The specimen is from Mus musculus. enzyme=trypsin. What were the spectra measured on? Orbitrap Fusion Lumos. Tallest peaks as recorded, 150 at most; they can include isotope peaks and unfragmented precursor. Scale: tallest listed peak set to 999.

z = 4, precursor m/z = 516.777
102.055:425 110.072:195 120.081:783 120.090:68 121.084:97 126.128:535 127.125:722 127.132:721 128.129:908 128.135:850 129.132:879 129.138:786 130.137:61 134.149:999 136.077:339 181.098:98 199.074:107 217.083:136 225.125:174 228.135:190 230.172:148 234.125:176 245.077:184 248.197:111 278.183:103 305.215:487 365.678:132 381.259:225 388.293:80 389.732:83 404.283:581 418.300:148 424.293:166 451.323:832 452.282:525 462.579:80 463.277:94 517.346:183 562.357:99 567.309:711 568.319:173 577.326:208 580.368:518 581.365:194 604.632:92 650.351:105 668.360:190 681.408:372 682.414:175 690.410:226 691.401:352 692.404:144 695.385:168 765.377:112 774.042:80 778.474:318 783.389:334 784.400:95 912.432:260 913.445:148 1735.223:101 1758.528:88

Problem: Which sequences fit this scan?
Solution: [+304.2071]-FDTDELNFPTEK[+304.2071]
How sure: very high, 99%

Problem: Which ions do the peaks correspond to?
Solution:
m/z 451.323: y1+
m/z 580.368: y2+
m/z 681.408: y3+
m/z 778.474: y4+
m/z 389.732: y4++
m/z 463.277: y5++
m/z 452.282: b1+
m/z 567.309: b2+
m/z 668.360: b3+
m/z 783.389: b4+
m/z 912.432: b5+
m/z 562.357: y2-H2O+
m/z 568.319: y7-NH3++
m/z 650.351: b3-H2O+
m/z 765.377: b4-H2O+
m/z 424.293: a1+
m/z 199.074: DT-H2O internal
m/z 217.083: DT internal
m/z 228.135: LN internal
m/z 245.077: DE internal
m/z 102.055: Imm-E
m/z 120.081: Imm-F
m/z 305.215: tag ion
m/z 126.128: reporter
m/z 127.125: reporter
m/z 127.132: reporter
m/z 128.129: reporter
m/z 128.135: reporter
m/z 129.132: reporter
m/z 129.138: reporter
m/z 130.137: reporter
m/z 134.149: reporter
m/z 121.084: Imm-F 13C
m/z 682.414: y3+ 13C

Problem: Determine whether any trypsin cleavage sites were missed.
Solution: It has none.

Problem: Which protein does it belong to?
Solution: Sodium/potassium-transporting ATPase subunit alpha-2 (Atp1a2, Q6PIE5), residues 568 to 579.

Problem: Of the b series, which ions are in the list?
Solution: b1, b2, b3, b4 and b5.